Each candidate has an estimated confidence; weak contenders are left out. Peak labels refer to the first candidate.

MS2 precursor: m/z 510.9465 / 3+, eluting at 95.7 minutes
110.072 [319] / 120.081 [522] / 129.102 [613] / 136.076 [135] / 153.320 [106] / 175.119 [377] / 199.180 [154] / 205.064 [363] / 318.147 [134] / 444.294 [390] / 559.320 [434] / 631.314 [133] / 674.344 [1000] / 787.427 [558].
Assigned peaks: 175.119 [y1] | 205.064 [b2] | 318.147 [b3] | 444.294 [y4] | 559.320 [y5] | 631.314 [b6] | 674.344 [y6] | 787.427 [y7]
Rank 1: GM(ox)IAELLIDDVVAR (confident, 99%)
Monoisotopic mass: 1529.8123 Da | Share of listed intensity explained: 65% | Bonds covered: 8 of 13 | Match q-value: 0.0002

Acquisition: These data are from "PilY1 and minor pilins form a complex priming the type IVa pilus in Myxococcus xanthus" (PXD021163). This one is from Myxococcus xanthus DK 1622. Enzymatic digestion was performed using trypsin. Data were collected on Q Exactive.